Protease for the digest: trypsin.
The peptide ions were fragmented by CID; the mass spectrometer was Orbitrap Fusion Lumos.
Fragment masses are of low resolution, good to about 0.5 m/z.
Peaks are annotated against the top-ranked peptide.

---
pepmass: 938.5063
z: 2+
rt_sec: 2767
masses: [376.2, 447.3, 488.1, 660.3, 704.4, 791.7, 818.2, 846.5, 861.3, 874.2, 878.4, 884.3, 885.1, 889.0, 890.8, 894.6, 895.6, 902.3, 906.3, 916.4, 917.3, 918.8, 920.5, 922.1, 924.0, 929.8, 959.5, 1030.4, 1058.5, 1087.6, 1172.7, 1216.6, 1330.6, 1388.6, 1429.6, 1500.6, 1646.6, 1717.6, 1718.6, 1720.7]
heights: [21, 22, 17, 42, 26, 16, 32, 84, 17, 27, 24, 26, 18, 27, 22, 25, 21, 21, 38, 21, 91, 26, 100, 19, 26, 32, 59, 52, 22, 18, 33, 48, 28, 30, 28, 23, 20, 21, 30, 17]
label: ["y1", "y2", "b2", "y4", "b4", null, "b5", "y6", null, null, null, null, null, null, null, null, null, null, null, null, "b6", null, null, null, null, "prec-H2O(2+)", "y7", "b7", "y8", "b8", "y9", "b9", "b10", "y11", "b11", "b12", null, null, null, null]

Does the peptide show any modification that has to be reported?
Yes, this peptide has a TMT 6/10/11-plex tag on the N-terminus and a TMT 6/10/11-plex tag on K13.

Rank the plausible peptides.
(tmt)-EESENVLGENVAK(tmt), near certain, 99%

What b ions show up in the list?
b2, b4, b5, b6, b7, b8, b9, b10, b11 and b12.